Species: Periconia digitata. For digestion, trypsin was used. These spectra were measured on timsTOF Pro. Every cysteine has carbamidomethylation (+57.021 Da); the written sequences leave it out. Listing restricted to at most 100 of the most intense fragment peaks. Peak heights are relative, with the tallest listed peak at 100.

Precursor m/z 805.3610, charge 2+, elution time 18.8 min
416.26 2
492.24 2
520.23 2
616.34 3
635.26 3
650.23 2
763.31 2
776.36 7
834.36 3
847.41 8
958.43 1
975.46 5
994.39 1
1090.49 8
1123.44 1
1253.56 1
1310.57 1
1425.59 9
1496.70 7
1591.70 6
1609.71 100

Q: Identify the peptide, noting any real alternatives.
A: IADGYDQACEAAVAR 99%

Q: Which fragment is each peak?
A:
y4: 416.26
a5: 492.24
b5: 520.23
y6: 616.34
b6: 635.26
b7: 763.31
y7: 776.36
b8: 834.36
y8: 847.41
y9-NH3: 958.43
y9: 975.46
b9: 994.39
y10: 1090.49
b10: 1123.44
y11: 1253.56
y12: 1310.57
y13: 1425.59
precursor: 1609.71

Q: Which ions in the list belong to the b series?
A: b5, b6, b7, b8, b9 and b10.

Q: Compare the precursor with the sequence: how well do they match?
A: Error -7.9 ppm vs. calculated m/z 805.3674.

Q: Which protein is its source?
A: T-complex protein 1 subunit epsilon (PDIGIT_LOCUS5019, A0A9W4XNY2), residues 138 to 152.

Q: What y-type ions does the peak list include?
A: y4, y6, y7, y8, y9, y10, y11, y12 and y13.